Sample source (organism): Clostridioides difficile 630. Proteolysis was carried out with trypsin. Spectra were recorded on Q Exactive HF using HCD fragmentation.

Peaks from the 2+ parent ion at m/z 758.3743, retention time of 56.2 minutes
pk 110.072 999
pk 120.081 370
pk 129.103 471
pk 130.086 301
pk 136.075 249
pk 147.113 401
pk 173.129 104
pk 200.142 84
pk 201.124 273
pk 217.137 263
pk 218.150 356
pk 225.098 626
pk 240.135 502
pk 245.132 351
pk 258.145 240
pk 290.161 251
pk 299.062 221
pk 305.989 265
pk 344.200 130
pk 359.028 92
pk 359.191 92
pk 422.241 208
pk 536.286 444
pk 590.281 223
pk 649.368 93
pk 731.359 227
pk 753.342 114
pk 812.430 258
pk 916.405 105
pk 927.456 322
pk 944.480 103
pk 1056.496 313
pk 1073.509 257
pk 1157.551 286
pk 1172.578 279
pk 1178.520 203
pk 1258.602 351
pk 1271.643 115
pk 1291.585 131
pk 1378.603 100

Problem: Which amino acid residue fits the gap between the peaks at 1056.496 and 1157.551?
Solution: That is a gap of 101.055, so it matches threonine (T) (residue mass 101.048).

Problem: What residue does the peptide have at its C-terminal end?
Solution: That is lysine (K).

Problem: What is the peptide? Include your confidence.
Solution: ASVTTEDYINFQK (0.90)

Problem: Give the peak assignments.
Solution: 147.11: y1, 422.24: y3, 536.29: y4, 649.37: y5, 812.43: y6, 927.46: y7, 1056.50: y8, 1157.55: y9, 1258.60: y10, 258.15: b3, 359.19: b4, 129.10: y1-H2O, 130.09: y1-NH3, 240.14: b3-H2O, 173.13: internal VT-CO, 201.12: internal VT, 120.08: immonium F, 136.08: immonium Y
Probably mixed in: HSLFDYYGAEDAK, charge 2, m/z 758.34; its peaks: 218.15: y2, 225.10: b2, 590.28: y6, 753.34: y7, 916.41: y8, 1291.59: y11